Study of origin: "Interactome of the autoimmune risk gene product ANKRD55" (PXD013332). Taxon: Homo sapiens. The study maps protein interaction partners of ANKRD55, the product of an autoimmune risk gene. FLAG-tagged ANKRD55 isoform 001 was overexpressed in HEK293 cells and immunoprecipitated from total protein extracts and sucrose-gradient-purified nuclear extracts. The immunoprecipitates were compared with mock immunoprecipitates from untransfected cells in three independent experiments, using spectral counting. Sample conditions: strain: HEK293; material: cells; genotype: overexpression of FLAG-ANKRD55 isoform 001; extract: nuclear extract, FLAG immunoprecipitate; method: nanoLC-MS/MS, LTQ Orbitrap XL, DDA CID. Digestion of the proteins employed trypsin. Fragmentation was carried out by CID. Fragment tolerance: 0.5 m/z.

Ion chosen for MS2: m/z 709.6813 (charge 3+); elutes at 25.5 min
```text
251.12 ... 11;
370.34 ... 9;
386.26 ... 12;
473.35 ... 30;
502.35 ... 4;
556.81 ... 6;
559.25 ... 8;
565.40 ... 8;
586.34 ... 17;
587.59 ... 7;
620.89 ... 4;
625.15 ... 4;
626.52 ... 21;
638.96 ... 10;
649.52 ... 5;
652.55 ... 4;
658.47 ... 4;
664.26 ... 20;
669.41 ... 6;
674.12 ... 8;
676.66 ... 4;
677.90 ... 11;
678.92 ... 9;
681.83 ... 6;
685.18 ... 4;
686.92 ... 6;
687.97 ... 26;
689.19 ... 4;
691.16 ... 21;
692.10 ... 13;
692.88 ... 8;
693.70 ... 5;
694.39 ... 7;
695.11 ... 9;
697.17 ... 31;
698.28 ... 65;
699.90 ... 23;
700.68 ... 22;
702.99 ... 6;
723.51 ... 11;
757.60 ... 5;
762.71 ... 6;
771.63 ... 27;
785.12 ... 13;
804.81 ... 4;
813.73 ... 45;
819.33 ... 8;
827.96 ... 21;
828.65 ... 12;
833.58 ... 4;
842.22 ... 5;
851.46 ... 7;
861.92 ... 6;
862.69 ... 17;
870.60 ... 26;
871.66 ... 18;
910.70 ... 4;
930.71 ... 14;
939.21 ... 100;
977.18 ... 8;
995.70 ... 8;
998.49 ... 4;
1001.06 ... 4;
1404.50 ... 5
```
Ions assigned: 939.21 -> y16(2+), 473.35 -> y4, 771.63 -> b13(2+), 626.52 -> y16(3+), 827.96 -> b14(2+), 664.26 -> y17(3+), 862.69 -> b15-H2O(2+), 586.34 -> y5, 785.12 -> y14(2+), 386.26 -> y3, 251.12 -> b2, 723.51 -> y6, 638.96 -> b11(2+), 977.18 -> b17(2+), 565.40 -> b10(2+), 559.25 -> b4, 995.70 -> y17(2+), 851.46 -> y7, 702.99 -> b12(2+), 842.22 -> y15(2+), 1404.50 -> b12, 649.52 -> y11(2+), 620.89 -> y10(2+)
Interpretation: HLH(cam)NPSSGQNFQHLSPNR 0.70; else something unlisted 0.30